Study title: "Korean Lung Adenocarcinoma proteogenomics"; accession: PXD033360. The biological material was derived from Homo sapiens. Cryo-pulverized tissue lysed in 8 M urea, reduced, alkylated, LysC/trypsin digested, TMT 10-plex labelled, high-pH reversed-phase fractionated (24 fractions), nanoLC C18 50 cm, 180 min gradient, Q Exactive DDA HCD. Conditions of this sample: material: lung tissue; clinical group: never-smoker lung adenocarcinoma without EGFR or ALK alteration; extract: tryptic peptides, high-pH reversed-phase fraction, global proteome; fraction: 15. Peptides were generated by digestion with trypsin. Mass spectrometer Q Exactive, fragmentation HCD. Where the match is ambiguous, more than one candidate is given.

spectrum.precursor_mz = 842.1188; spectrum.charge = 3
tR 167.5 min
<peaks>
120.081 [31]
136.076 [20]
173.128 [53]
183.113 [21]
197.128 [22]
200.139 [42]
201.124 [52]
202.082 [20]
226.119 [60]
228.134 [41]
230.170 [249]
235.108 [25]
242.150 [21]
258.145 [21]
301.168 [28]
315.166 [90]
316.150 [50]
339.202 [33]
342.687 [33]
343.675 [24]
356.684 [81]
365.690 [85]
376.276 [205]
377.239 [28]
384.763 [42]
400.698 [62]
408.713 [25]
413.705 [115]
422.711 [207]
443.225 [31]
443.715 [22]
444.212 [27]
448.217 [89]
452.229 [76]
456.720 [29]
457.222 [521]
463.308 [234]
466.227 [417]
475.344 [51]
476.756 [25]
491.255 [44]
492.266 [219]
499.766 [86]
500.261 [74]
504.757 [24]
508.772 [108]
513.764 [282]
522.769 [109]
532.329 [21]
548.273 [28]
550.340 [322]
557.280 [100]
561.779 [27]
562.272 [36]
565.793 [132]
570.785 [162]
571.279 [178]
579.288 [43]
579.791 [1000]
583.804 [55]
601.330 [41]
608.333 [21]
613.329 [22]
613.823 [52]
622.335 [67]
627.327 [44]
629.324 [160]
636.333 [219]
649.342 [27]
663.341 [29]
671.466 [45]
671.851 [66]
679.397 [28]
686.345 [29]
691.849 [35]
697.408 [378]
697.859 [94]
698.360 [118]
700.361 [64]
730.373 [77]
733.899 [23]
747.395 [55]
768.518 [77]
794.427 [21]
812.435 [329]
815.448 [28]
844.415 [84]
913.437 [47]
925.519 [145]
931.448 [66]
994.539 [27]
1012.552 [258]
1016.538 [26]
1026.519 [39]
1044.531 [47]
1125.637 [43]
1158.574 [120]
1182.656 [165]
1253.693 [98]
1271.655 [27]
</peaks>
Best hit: (tmt)-FDHTNSLNIAGLSLDFSSK(tmt) (very strong)
Calculated monoisotopic mass: 2523.3375 Da; Error: -1.2 ppm; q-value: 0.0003; Source protein: Apolipoprotein B-100 (APOB, P04114); Residues: 1751-1769; Residues whose order the peaks leave open: none
Assignments:
| m/z | ion |
|---|---|
| 376.28 | y1 |
| 463.31 | y2 |
| 550.34 | y3 |
| 697.41 | y4 |
| 812.44 | y5 |
| 925.52 | y6 |
| 1012.55 | y7 |
| 1125.64 | y8 |
| 1182.66 | y9 |
| 1253.69 | y10 |
| 377.24 | b1 |
| 492.27 | b2 |
| 629.32 | b3 |
| 315.17 | b3^2 |
| 730.37 | b4 |
| 365.69 | b4^2 |
| 844.42 | b5 |
| 422.71 | b5^2 |
| 931.45 | b6 |
| 466.23 | b6^2 |
| 1044.53 | b7 |
| 522.77 | b7^2 |
| 1158.57 | b8 |
| 579.79 | b8^2 |
| 1271.66 | b9 |
| 636.33 | b9^2 |
| 671.85 | b10^2 |
| 700.36 | b11^2 |
| 532.33 | y3-H2O |
| 679.40 | y4-H2O |
| 794.43 | y5-H2O |
| 994.54 | y7-H2O |
| 356.68 | b4-H2O^2 |
| 413.71 | b5-H2O^2 |
| 913.44 | b6-H2O |
| 457.22 | b6-H2O^2 |
| 1026.52 | b7-H2O |
| 513.76 | b7-H2O^2 |
| 570.79 | b8-H2O^2 |
| 571.28 | b8-NH3^2 |
| 627.33 | b9-H2O^2 |
| 663.34 | b10-NH3^2 |
| 691.85 | b11-NH3^2 |
| 601.33 | a3 |
| 1016.54 | a7 |
| 173.13 | internal SL-CO |
| 183.11 | internal SL-H2O |
| 200.14 | internal LN-CO |
| 201.12 | internal SL |
| 202.08 | internal NS |
| 228.13 | internal LN |
| 235.11 | internal FS |
| 242.15 | internal IAG |
| 258.15 | internal GLS |
| 316.15 | internal SLD |
| 120.08 | imm F |
| 230.17 | whole tag |